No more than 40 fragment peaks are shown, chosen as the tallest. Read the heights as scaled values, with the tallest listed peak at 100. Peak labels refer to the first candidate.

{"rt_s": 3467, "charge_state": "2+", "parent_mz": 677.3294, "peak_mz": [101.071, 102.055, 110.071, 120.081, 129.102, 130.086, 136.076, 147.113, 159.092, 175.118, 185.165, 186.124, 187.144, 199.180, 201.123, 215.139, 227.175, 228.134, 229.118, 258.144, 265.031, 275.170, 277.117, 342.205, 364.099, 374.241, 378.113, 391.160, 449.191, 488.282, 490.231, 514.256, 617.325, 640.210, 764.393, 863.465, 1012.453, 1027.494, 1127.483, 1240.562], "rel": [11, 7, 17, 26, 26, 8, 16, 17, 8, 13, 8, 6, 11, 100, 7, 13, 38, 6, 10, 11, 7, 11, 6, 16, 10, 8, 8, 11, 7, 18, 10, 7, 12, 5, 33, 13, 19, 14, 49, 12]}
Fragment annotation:
  147.113 y1
  275.170 y2
  374.241 y3
  488.282 y4
  617.325 y5
  764.393 y6
  863.465 y7
  1012.453 y8
  1127.483 y9
  1240.562 y10
  227.175 b2
  342.205 b3
  129.102 y1-H2O
  130.086 y1-NH3
  258.144 y2-NH3
  199.180 a2
  201.123 internal LD-CO
  228.134 internal VQ
  229.118 internal LD
  265.031 internal DC[Methylthio]
  277.117 internal FE
  364.099 internal DC[Methylthio]V
  378.113 internal LDC[Methylthio]
  391.160 internal FEN
  490.231 internal VFEN
  101.071 imm Q
  102.055 imm E
  120.081 imm F
Putative peptide: ILDC[Methylthio]VFENVQK
Reliability: very strong, 99%
Mods: methylthio (MMTS) blocking on C4; Theoretical neutral mass: 1352.6468 Da; Intensity explained: 80%; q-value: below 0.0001; From protein: Uncharacterized protein LOC103522187 isoform X2 (LOC103522187, A0A1S3DQI6); Residues: 57-67; Species: Diaphorina citri; Observed mass: 1352.644 Da; Order not shown by the fragments: none

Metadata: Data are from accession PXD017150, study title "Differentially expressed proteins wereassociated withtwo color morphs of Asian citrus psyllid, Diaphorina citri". Species sampled: Diaphorina citri. Protein digestion was performed with trypsin. Instrument: Q Exactive.